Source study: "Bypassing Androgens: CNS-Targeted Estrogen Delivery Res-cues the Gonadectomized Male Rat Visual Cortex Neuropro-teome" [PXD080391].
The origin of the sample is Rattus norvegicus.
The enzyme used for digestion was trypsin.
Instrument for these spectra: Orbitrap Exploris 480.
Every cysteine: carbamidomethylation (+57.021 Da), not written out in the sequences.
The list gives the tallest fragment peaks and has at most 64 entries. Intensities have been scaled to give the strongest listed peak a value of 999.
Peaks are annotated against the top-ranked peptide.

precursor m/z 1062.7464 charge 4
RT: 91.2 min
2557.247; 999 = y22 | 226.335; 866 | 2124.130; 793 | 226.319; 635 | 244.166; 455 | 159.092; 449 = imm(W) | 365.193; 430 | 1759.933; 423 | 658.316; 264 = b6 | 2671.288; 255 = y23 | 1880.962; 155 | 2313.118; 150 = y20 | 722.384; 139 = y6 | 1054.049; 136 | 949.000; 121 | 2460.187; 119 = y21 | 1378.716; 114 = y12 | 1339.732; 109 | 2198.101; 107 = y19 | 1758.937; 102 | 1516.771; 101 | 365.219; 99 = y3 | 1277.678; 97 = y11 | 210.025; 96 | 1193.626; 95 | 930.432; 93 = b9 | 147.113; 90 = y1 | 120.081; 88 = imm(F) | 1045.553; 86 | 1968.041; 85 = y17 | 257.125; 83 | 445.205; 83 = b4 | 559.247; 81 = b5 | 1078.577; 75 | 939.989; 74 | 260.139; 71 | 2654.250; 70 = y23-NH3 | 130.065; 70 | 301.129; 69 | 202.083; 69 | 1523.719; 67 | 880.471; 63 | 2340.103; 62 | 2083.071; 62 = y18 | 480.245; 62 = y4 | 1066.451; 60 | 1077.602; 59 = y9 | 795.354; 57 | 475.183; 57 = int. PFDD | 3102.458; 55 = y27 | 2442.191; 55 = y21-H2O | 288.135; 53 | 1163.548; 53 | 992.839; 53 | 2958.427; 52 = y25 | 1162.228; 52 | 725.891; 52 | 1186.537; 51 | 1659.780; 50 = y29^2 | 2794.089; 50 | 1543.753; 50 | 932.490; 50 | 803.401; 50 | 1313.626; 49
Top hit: TSQQNVSNASEGSTWNPFDDDNFSKLTAEELLNKDFAK
Confidence in the match: 99%
Mass error: -0.0 ppm
Intensity explained: 39%
Backbone bonds with an ion: 20 of 37
Observed mass: 4246.956 Da
Order not shown by the fragments: T1-Q4, S7-A9, S10-E11, G12-S13, T14-W15, N22-L26, A28-E29, E30-L32, N33-K34, F36-A37